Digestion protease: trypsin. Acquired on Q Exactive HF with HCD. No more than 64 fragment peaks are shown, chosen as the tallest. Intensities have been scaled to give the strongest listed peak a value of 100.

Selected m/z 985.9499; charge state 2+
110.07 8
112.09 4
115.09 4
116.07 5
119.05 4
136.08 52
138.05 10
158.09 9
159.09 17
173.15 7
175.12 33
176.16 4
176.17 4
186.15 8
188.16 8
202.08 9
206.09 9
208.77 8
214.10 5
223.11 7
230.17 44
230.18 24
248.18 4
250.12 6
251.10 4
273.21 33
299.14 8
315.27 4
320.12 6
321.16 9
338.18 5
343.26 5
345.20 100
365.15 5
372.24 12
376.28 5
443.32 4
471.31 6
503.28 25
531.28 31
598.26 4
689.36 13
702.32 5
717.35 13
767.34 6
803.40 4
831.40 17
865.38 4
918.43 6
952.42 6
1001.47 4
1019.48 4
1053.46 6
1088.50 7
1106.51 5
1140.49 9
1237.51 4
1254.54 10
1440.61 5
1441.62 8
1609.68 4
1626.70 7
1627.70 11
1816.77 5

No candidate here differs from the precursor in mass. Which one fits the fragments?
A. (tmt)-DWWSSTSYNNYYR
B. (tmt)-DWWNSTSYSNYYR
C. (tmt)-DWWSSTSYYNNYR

(tmt)-DWWNSTSYSNYYR, option B.

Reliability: near certain
Fragment ions:
| m/z | ion |
|---|---|
| 112.09 | imm. R-NH3 |
| 136.08 | imm. Y |
| 158.09 | y1-NH3 |
| 159.09 | imm. W |
| 175.12 | y1 |
| 202.08 | internal-NS |
| 223.11 | internal-SY-CO |
| 230.17 | tag ion |
| 251.10 | internal-SY |
| 321.16 | y2-NH3 |
| 338.18 | y2 |
| 345.20 | b1 |
| 365.15 | internal-YSN |
| 503.28 | a2 |
| 531.28 | b2 |
| 598.26 | y4-NH3 |
| 689.36 | a3 |
| 702.32 | y5 |
| 717.35 | b3 |
| 803.40 | a4 |
| 831.40 | b4 |
| 865.38 | y6 |
| 918.43 | b5 |
| 952.42 | y7 |
| 1001.47 | b6-H2O |
| 1019.48 | b6 |
| 1053.46 | y8 |
| 1088.50 | b7-H2O |
| 1106.51 | b7 |
| 1140.49 | y9 |
| 1237.51 | y10-NH3 |
| 1254.54 | y10 |
| 1440.61 | y11 |
| 1441.62 | y11 isotope |
| 1609.68 | y12-NH3 |
| 1626.70 | y12 |
| 1627.70 | y12 isotope |